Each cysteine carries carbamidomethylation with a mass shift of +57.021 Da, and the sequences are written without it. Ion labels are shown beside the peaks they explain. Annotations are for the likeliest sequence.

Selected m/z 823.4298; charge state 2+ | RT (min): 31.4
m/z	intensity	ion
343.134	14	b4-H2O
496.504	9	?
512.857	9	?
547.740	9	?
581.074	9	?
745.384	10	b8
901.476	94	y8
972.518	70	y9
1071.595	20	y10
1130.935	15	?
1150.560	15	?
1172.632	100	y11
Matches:
#1 TGDSITVAPAQTLTDR, 90%
Mods: none | Elemental formula: C68H116N20O27 | Monoisotopic mass: 1644.8319 Da | Matched intensity: 83% | Cleavages seen: 4 of 15 | Residues whose order the peaks leave open: T1-I5, P9-R16

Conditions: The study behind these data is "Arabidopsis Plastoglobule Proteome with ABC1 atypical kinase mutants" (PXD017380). The sample was prepared from Arabidopsis thaliana. The sample: strain: Col-0; time: 2.5 weeks growth; medium: soil, 16 hour photoperiod. Digestion protease: trypsin. Which instrument? Q Exactive.